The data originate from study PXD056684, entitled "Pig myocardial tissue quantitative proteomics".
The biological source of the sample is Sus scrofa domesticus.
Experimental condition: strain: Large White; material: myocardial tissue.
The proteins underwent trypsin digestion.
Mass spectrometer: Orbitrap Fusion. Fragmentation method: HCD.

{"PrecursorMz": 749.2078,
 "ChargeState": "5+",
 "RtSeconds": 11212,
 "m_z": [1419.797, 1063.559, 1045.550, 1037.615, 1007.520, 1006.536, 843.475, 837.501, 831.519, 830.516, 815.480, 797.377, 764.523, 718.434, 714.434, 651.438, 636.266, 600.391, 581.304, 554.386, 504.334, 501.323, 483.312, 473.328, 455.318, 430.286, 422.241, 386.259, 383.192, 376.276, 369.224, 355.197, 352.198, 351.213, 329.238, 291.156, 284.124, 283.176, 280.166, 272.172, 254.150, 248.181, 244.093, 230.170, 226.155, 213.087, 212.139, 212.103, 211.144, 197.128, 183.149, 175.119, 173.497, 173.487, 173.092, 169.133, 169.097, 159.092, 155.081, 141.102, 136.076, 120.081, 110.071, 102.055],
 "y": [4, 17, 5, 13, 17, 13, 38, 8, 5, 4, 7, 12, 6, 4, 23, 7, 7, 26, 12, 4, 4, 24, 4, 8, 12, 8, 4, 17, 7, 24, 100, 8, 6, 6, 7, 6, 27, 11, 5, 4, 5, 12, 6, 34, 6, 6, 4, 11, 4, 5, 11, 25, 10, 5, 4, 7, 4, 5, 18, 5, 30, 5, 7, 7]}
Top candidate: (+229.16)-VTAVNEYGPGVPADVPK(+229.16)PVLASDPLSEPDPPR
ID confidence: fairly confident, 90%
PTMs: a TMT 6/10/11-plex tag on the N-terminus and a TMT 6/10/11-plex tag on K17; Formula: C163[13C]8H271N39[15N]2O52; Precursor mass error: -0.1 ppm; Intensity explained: 79%; Bonds covered: 14 of 31; Observed mass: 3741.003 Da
Matched peaks: 102.055 -> E immonium, 136.076 -> Y immonium, 141.102 -> internal-PA-CO, 155.081 -> internal-GP, 169.097 -> internal-PA, 169.133 -> internal-VP-CO, 173.092 -> internal-TA, 175.119 -> y1, 183.149 -> internal-PL-CO, 197.128 -> internal-VP, 211.144 -> internal-PL, 212.103 -> internal-GPG, 213.087 -> internal-DP, 230.170 -> cleaved tag, 244.093 -> internal-NE, 254.150 -> internal-PGV, 272.172 -> y2, 284.124 -> internal-PAD, 291.156 -> y5^2, 329.238 -> b1, 351.213 -> y3-H2O, 352.198 -> y3-NH3, 369.224 -> y3, 383.192 -> internal-VPAD, 422.241 -> internal-PGVPA, 430.286 -> b2, 455.318 -> internal-PK(+229.16), 473.328 -> a3, 483.312 -> b3-H2O, 501.323 -> b3, 554.386 -> internal-VPK(+229.16), 581.304 -> y5, 600.391 -> b4, 651.438 -> internal-VPK(+229.16)P, 714.434 -> b5, 764.523 -> internal-PK(+229.16)PVL, 797.377 -> y7, 815.480 -> a6, 837.501 -> internal-PADVPK(+229.16), 843.475 -> b6, 1006.536 -> b7, 1007.520 -> y9, 1045.550 -> b8-H2O, 1063.559 -> b8